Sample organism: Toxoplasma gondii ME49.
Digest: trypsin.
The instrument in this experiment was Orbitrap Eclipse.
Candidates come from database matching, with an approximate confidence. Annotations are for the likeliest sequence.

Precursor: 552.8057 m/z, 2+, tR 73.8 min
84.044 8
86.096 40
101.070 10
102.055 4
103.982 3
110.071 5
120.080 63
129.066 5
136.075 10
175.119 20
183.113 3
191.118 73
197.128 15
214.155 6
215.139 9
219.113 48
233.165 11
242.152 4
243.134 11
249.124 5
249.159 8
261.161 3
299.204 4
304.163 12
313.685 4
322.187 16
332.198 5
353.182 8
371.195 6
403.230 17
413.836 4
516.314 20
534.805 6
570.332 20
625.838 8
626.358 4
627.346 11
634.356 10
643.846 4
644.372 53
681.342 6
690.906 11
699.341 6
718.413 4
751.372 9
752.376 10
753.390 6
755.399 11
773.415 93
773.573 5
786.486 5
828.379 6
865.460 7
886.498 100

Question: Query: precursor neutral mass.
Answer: Computed: 1103.597 Da. Method: (m/z − 1.00728) × 2.

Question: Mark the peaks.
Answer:
ion	m/z
E-H2O immonium	84.044
L/I immonium	86.096
Q immonium	101.070
E immonium	102.055
F immonium	120.080
y1+	175.119
a2+	191.118
int QL-CO	214.155
int LE-CO	215.139
b2+	219.113
int FL-CO	233.165
int QL	242.152
int LE	243.134
int FL	261.161
y2+	304.163
y5-H2O++	313.685
b3+	332.198
int LEQ-H2O	353.182
int LEQ	371.195
y3+	403.230
y4+	516.314
y5-H2O+	626.358
y5-NH3+	627.346
y5+	644.372
y6-H2O+	755.399
y6+	773.415
y7+	886.498

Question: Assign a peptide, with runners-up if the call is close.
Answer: AFLEQLVER
Probability: 99%

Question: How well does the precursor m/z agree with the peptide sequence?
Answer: Calculated m/z 552.8060 implies an error of -0.6 ppm.

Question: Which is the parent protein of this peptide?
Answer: KH domain protein (TGME49_309960, S8EV31), residues 678 to 686.

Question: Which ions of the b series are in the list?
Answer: b2 and b3.